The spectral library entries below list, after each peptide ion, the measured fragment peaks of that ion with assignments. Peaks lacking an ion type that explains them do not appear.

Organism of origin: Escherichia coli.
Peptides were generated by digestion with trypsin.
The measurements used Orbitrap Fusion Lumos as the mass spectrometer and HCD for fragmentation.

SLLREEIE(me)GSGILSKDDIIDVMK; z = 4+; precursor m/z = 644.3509
173.129 ... 390 = a2
201.124 ... 175 = b2
278.155 ... 65 = y2
364.702 ... 98 = b6++
421.245 ... 117 = b7++
492.774 ... 197 = b8++
578.641 ... 78 = y16+++
578.975 ... 103 = y16+++ iso1
582.305 ... 114 = y10++
605.336 ... 108 = y5
638.848 ... 268 = y11++
640.099 ... 272 = parent-NH3++++
640.349 ... 204 = parent-NH3++++ iso1
695.390 ... 101 = y12++
723.901 ... 236 = y13++
728.397 ... 577 = b6
767.417 ... 188 = y14++
792.093 ... 560 = y21+++
795.927 ... 999 = y15++
841.481 ... 667 = b7
867.456 ... 529 = y16++
948.474 ... 78 = y8
984.540 ... 97 = b8
1163.601 ... 84 = y10
Probability correct: 0.90